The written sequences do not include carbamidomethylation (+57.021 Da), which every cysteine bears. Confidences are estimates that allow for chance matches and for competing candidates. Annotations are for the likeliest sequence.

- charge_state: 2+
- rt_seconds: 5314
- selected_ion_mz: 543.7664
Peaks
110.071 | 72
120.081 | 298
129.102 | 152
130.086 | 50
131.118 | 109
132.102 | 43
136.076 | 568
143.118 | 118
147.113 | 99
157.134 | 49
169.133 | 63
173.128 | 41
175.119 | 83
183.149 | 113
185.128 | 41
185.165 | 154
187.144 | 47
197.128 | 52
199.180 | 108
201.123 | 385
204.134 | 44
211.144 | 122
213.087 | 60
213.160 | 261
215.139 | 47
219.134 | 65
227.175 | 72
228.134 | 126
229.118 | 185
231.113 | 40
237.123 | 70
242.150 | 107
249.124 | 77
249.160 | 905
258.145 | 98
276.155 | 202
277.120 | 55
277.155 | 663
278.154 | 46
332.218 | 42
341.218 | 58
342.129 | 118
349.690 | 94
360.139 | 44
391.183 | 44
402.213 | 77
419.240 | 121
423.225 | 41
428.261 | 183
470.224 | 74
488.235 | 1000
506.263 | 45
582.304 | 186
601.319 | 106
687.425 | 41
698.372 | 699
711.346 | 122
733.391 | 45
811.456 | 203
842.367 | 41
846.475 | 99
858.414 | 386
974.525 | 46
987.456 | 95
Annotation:
m/z 120.081: Imm-F
m/z 136.076: Imm-Y
m/z 175.119: y1
m/z 201.123: a2
m/z 229.118: b2
m/z 402.213: y3-NH3
m/z 419.240: y3
m/z 582.304: y4
m/z 711.346: y5
m/z 858.414: y6
m/z 987.456: y7
Proposed peptide: VEFEYPFR
How sure: almost certain
PTMs: none; Monoisotopic mass: 1085.5182 Da; Error: +0.0 ppm; Bond coverage: 6 of 7; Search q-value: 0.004; From protein: Synaptophysin (SYP, P20488); Location: 69-76

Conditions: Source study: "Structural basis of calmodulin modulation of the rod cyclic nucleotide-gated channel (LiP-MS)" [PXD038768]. The sample was prepared from Bos taurus. Sample conditions: material: rod outer segment membranes. Digestion of the proteins employed trypsin. The spectra come from Orbitrap Exploris 480, and fragmentation was by HCD.